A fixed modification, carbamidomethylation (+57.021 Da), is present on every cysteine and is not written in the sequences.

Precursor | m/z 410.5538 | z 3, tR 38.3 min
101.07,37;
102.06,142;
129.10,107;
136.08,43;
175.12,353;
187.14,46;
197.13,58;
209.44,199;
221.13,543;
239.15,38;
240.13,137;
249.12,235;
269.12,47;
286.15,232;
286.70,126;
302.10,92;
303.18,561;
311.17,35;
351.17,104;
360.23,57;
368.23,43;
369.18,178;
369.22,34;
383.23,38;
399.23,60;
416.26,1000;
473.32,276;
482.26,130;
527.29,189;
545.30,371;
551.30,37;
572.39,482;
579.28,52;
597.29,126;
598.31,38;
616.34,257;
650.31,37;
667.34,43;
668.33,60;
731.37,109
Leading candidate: QKELDAELQR
Match probability: 0.99
Other contenders: -
Elemental formula: C51H88N16O19 | Precursor mass error: -1.3 ppm | Share of listed intensity explained: 60% | Bond coverage: 7 of 9 | From protein: Threonine--tRNA ligase (thrS, A0A3Q8C9X4) | Measured neutral mass: 1228.640 Da
Assignments:
101.07,37 a1;
102.06,142 Imm-E;
129.10,107 n/a;
136.08,43 n/a;
175.12,353 y1;
187.14,46 n/a;
197.13,58 n/a;
209.44,199 n/a;
221.13,543 n/a;
239.15,38 b2-H2O;
240.13,137 b2-NH3;
249.12,235 n/a;
269.12,47 n/a;
286.15,232 y2-NH3;
286.70,126 n/a;
302.10,92 n/a;
303.18,561 y2;
311.17,35 n/a;
351.17,104 n/a;
360.23,57 n/a;
368.23,43 n/a;
369.18,178 b3-NH3;
369.22,34 n/a;
383.23,38 n/a;
399.23,60 y3-NH3;
416.26,1000 y3;
473.32,276 n/a;
482.26,130 b4-NH3;
527.29,189 y4-H2O;
545.30,371 y4;
551.30,37 y9 2+;
572.39,482 n/a;
579.28,52 n/a;
597.29,126 b5-NH3;
598.31,38 n/a;
616.34,257 y5;
650.31,37 n/a;
667.34,43 b6-H2O;
668.33,60 b6-NH3;
731.37,109 y6

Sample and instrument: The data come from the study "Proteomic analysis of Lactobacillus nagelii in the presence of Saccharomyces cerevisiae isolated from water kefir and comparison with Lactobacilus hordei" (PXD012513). Conditions of this sample: organism: Liquorilactobacillus hordei; strain: TMW 1.1822; material: whole culture cells; treatment: none (single culture); time: 10 hour; medium: water kefir medium. Proteins were subjected to digestion with trypsin. Spectra were recorded on Q Exactive HF using HCD fragmentation.